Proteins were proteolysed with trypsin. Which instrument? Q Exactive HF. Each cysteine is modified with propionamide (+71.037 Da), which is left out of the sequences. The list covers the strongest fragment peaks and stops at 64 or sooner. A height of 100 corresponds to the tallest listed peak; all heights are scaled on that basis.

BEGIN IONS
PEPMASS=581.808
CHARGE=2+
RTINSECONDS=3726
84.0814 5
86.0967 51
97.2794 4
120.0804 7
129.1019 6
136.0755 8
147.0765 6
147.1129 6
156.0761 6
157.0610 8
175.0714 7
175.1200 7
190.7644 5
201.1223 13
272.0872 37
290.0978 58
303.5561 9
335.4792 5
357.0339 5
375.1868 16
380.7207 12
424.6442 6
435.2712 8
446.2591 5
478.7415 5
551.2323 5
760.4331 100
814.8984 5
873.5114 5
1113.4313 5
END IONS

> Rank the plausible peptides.
SSDIPVEFIR (very strong)

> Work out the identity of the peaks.
| m/z | ion |
|---|---|
| 86.10 | Imm-L/I |
| 120.08 | Imm-F |
| 147.08 | a2 |
| 157.06 | b2-H2O |
| 175.07 | b2 |
| 175.12 | y1 |
| 272.09 | b3-H2O |
| 290.10 | b3 |
| 380.72 | y6²⁺ |
| 435.27 | y3 |
| 760.43 | y6 |
| 873.51 | y7 |

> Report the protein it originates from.
Chromosome 1 C3orf33 homolog (C1H3orf33, E1B722), residues 65 to 74.

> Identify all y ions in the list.
y1, y3, y6 and y7.